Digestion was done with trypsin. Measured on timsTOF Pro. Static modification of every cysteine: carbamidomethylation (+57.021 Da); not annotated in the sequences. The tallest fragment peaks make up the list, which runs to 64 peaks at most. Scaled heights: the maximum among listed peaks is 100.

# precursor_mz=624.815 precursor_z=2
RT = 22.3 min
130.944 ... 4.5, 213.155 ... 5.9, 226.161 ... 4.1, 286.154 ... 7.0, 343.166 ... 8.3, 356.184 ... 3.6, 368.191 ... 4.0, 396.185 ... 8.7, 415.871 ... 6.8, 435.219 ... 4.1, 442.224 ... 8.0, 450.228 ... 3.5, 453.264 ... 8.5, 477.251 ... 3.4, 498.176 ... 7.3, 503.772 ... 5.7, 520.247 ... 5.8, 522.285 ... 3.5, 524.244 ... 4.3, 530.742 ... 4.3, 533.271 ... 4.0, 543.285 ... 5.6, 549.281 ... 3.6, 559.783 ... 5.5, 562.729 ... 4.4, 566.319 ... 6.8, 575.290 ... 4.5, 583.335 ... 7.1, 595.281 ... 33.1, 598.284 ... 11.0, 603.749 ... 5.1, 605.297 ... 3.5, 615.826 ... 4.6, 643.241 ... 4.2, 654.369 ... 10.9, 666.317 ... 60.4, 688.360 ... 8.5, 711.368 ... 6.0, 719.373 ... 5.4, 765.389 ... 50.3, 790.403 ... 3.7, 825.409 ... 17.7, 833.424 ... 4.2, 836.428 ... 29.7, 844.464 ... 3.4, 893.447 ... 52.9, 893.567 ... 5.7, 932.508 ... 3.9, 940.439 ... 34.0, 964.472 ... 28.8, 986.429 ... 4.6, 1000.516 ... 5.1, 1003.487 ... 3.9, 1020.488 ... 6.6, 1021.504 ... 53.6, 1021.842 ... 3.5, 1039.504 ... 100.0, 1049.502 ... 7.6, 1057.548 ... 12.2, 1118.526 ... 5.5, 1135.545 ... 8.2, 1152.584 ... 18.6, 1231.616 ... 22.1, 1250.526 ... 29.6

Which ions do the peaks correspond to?
y4 524.244, y5 +A 595.281, y6 +A 666.317, y7 +V 765.389, y8 +A 836.428, y9 +G 893.447, y10 +A 964.472, y11 +G 1021.504, y12 +N 1135.545, y11-H2O 1003.487, y12-NH3 1118.526, b5-NH3 396.185

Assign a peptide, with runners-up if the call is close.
{"LNGAGAVAAFDSR": "99%"}

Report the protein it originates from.
Lysophospholipase (PDIGIT_LOCUS3393, A0A9W4U7A8), residues 132 to 144.

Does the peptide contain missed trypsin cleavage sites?
No, none.